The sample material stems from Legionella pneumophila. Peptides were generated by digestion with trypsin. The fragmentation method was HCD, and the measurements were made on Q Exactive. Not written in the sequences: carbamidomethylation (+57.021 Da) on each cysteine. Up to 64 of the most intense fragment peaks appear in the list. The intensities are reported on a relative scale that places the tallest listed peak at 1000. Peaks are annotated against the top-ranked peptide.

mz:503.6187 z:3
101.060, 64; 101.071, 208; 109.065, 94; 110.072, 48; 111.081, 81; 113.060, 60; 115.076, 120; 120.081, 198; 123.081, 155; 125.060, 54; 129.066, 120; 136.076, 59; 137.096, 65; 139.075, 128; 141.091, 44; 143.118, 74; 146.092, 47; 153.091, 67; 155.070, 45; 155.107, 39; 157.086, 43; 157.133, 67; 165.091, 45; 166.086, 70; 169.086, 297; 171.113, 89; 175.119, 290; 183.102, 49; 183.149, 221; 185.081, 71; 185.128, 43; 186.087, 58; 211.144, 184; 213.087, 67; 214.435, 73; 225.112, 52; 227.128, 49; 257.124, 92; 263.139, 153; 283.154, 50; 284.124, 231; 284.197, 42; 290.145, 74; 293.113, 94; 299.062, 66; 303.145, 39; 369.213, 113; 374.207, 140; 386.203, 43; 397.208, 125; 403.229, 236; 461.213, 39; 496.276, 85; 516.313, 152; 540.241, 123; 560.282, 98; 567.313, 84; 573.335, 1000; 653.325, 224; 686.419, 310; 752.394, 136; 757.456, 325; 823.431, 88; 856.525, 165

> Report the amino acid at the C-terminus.
R, that is, arginine.

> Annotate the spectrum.
101.071 a2, 129.066 b2, 143.118 internal-VA-CO, 157.133 internal-AI-CO, 171.113 internal-VA, 175.119 y1, 185.128 internal-AI, 186.087 internal-GQ, 213.087 internal-PD, 257.124 b3, 284.124 internal-PDA, 284.197 internal-AIV, 290.145 y2, 386.203 y3-NH3, 397.208 internal-PDAI, 403.229 y3, 496.276 internal-PDAIV, 516.313 y4, 540.241 b6, 567.313 internal-PDAIVA, 573.335 y5, 653.325 b7, 686.419 y6, 752.394 b8, 757.456 y7, 823.431 b9, 856.525 y8

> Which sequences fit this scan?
{"AGQPDAIVALGILDR": 0.99}

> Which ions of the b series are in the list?
b2, b3, b6, b7, b8 and b9.